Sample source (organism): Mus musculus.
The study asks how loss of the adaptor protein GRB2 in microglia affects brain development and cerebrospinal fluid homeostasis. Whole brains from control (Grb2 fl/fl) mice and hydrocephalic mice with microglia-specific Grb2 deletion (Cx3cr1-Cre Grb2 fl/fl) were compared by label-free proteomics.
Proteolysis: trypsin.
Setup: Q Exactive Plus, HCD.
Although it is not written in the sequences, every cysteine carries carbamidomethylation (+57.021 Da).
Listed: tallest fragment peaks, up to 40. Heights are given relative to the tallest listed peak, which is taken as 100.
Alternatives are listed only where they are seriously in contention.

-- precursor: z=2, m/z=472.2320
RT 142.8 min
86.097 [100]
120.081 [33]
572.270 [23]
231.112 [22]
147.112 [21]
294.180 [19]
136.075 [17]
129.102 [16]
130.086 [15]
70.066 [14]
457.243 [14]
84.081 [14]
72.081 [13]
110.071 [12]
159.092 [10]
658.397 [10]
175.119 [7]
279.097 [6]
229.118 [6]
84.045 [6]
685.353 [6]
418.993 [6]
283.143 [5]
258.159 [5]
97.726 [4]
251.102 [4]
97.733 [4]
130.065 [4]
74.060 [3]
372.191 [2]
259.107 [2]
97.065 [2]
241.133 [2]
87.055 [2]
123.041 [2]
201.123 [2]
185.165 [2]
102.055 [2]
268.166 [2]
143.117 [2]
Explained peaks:
84.045,a1
84.081,imm K-17
86.097,imm L/I
120.081,imm F
129.102,y1-18
130.086,y1-17
136.075,imm Y
147.112,y1
201.123,internal LD-28
229.118,internal LD
231.112,a2
251.102,internal DY-28
259.107,b2
279.097,internal DY
294.180,y2
372.191,b3
457.243,y3
572.270,y4
685.353,y5
Putative peptide: [Gln->pyro-Glu]-QFLDYFK
Chance of being right: 0.99
Elemental formula: C48H62N8O12 | Monoisotopic mass: 942.4487 Da | Matched intensity: 75% | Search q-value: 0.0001 | Precursor neutral mass: 942.449 Da | Residues the ladder does not order: Q1-F2